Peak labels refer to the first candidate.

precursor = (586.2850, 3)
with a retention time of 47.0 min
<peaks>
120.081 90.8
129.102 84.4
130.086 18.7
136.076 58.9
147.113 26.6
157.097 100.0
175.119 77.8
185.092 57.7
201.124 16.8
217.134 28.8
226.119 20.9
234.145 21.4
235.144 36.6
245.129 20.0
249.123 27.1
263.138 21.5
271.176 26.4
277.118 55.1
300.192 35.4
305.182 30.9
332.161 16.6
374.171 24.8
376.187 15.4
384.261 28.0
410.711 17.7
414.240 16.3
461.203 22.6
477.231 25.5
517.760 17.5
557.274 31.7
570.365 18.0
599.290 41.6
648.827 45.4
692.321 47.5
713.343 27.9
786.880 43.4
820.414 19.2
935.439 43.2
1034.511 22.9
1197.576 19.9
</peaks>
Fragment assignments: {"147.113": "y1+", "234.145": "y2+", "305.182": "y3+", "477.231": "y5+", "692.321": "y7+", "820.414": "y8+", "410.711": "y8++", "935.439": "y9+", "1034.511": "y10+", "517.760": "y10++", "1197.576": "y11+", "599.290": "y11++", "648.827": "y12++", "713.343": "y13++", "786.880": "y14++", "557.274": "y15+++", "185.092": "b2+", "332.161": "b3+", "461.203": "b4+", "129.102": "y1-H2O+", "130.086": "y1-NH3+", "157.097": "a2+", "217.134": "int(PF-CO)", "235.144": "int(VY-CO)", "245.129": "int(PF)", "249.123": "int(FE-CO)", "263.138": "int(VY)", "277.118": "int(FE)", "374.171": "int(PFE)", "376.187": "int(FEV)", "120.081": "F immonium", "136.076": "Y immonium"}
Suggested sequence: SPFEVYVDKSQGDASK (almost certain, 99%)
Theoretical neutral mass: 1755.8315 Da | Precursor mass error: +0.9 ppm | Explained intensity: 83% | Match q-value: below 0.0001

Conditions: Sample species: Homo sapiens. Sample details: strain: LN308 glioblastoma cell line; material: conditioned medium (secretome); medium: serum-free DMEM; extract: ethanol-precipitated proteins, tryptic digest. Digestion was done with trypsin. MS2 spectra: HCD, acquired on Q Exactive.